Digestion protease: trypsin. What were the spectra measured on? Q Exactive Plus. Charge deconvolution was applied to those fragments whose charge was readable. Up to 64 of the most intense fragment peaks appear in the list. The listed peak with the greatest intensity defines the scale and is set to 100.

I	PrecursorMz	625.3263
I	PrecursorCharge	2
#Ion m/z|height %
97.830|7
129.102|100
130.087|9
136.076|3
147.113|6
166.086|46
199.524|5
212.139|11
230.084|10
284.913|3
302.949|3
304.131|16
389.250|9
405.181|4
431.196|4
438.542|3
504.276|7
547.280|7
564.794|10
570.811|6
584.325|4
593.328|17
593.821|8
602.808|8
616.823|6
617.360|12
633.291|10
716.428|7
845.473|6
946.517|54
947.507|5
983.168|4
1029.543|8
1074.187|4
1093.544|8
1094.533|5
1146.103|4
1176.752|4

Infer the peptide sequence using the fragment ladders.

The precursor ion (m/z 625.3263, charge 2+) has a neutral mass of 1248.638 Da.

y ions read from the C-terminal end; the starting point is water plus a proton (19.018):
y1 147.113: +128.095 = K
y3 389.250: +242.137 = a gap (could be E + L/I, or K + N, in either order)
y4 504.276: +115.026 = D
y5 617.360: +113.084 = L/I
y6 716.428: +99.068 = V
y7 845.473: +129.045 = E
y8 946.517: +101.044 = T
y9 1093.544: +147.027 = M(+15.99)
Subtracting the last y ion from MH+: 156.10 = a gap (could be R, or G + V, in either order)

Series: b; read from: N-terminus; start: a proton (1.007):
b2 304.131: +303.124 = a gap (could be M(+15.99) + R, in either order)
b3 405.181: +101.050 = T
b5 633.291: +228.110 = a gap (could be D + L/I, or E + V, or M + P, in either order)

From these steps alone: <156.10>M[Oxidation]TEVLD<242.137>K. L is written for L/I.

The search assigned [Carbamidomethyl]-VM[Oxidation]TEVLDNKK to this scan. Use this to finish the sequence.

156.10 = [Carbamidomethyl]-V (calculated 156.090)
242.137 = NK (calculated 242.138)
Calculated mass 1248.638 Da; observed 1248.638 Da.

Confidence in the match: probable, 85%
Assignments: {"a1": 129.102, "y1-NH3": 130.087, "y1": 147.113, "b2": 304.131, "y3": 389.250, "b3": 405.181, "y4": 504.276, "y9++": 547.280, "parent-CH4SO++": 593.328, "y5": 617.360, "b5": 633.291, "y6": 716.428, "y7": 845.473, "y8": 946.517, "y9": 1093.544}